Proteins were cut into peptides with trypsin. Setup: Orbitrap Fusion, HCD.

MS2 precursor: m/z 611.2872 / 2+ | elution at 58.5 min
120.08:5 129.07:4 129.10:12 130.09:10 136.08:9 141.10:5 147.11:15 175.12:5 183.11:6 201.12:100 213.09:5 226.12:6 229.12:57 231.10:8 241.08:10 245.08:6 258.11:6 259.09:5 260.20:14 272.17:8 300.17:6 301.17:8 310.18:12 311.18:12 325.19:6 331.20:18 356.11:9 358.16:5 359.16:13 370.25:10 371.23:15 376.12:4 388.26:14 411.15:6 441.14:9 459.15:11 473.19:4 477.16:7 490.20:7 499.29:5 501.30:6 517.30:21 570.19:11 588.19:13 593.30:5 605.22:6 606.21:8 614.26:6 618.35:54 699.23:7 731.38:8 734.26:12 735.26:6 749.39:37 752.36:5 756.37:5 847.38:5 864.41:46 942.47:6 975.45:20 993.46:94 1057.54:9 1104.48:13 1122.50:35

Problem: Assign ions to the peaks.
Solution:
ion	m/z
y(1) +K	147.11
y(2) +I	260.20
y(3) +Q	388.26
y(4) +E	517.30
y(5) +T	618.35
y(6) +M	749.39
y(7) +D	864.41
y(8) +E	993.46
y(9) +E	1122.50
b(2) +VE	229.12
b(3) +E	358.16
b(4) +D	473.19
y(1)-H2O	129.10
y(1)-NH3	130.09
y(3)-H2O	370.25
y(3)-NH3	371.23
y(4)-H2O	499.29
y(6)-H2O	731.38
y(7)-NH3	847.38
y(8)-H2O	975.45
y(9)-H2O	1104.48
a(2)	201.12
internal-TE-H2O	213.09
internal-TE	231.10
internal-EE-H2O	241.08
internal-ED	245.08
internal-EQ	258.11
internal-EE	259.09
internal-TEQ	359.16
internal-EDM	376.12
internal-EDMT	477.16
internal-MTEQ	490.20

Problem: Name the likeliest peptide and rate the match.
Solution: VEEDMTEQIK
P(correct): 99%

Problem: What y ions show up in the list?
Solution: y1, y2, y3, y4, y5, y6, y7, y8 and y9.

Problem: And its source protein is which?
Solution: S-adenosylmethionine-dependent nucleotide dehydratase RSAD2 (RSAD2, Q8WXG1), residues 229 to 238.